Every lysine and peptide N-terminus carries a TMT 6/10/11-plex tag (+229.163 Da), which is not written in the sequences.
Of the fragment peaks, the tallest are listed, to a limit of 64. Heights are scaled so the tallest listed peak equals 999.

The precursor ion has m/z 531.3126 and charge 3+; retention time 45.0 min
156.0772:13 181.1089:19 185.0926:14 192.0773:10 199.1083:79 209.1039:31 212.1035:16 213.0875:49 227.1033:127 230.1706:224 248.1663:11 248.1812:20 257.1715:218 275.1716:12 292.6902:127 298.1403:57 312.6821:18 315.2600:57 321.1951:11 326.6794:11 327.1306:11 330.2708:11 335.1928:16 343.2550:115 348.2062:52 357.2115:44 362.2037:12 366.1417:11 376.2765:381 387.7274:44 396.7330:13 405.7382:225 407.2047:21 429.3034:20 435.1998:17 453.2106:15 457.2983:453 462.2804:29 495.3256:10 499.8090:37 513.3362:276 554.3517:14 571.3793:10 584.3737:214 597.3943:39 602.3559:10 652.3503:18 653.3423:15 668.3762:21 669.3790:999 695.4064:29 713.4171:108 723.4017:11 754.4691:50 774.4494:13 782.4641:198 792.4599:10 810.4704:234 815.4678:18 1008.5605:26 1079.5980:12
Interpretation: INPDIPEAHK
How sure: near certain, 99%
Runners-up: none
Mods: only the fixed ones | Chemical formula: C66[13C]8H120N16[15N]2O20 | Precursor error: +1.5 ppm | Share of listed intensity explained: 92% | From protein: Replication protein A 70 kDa DNA-binding subunit (RPA1, Q24492) | Stretches of unproven order: none
Fragment matches: [(181.1089, "internal AH-CO"), (185.0926, "internal PD-CO"), (199.1083, "internal PE-CO"), (209.1039, "internal AH"), (212.1035, "internal NP"), (213.0875, "internal PD"), (227.1033, "internal PE"), (230.1706, "tag ion"), (257.1715, "y(2)++"), (292.6902, "y(3)++"), (298.1403, "internal PEA"), (315.2600, "a(1)"), (327.1306, "internal NPD"), (343.2550, "b(1)"), (348.2062, "y(4)-H2O++"), (357.2115, "y(4)++"), (376.2765, "y(1)"), (396.7330, "y(5)-H2O++"), (405.7382, "y(5)++"), (429.3034, "a(2)"), (435.1998, "internal PEAH"), (457.2983, "b(2)"), (462.2804, "y(6)++"), (495.3256, "y(2)-H2O"), (513.3362, "y(2)"), (554.3517, "b(3)"), (584.3737, "y(3)"), (652.3503, "b(4)-NH3"), (669.3790, "b(4)"), (695.4064, "y(4)-H2O"), (713.4171, "y(4)"), (754.4691, "a(5)"), (782.4641, "b(5)"), (792.4599, "y(5)-H2O"), (810.4704, "y(5)"), (1008.5605, "b(7)"), (1079.5980, "b(8)")]

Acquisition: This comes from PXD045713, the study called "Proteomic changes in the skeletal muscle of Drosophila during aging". In terms of species, the sample is from Drosophila melanogaster. Experimental condition: run type: fraction series; strain: w1118; material: thorax (skeletal muscle), male; mixed conditions: age 1 week and 8 weeks; fraction: 15. Cleaved with trypsin. Tandem mass spectra were obtained on Orbitrap Fusion by means of HCD fragmentation.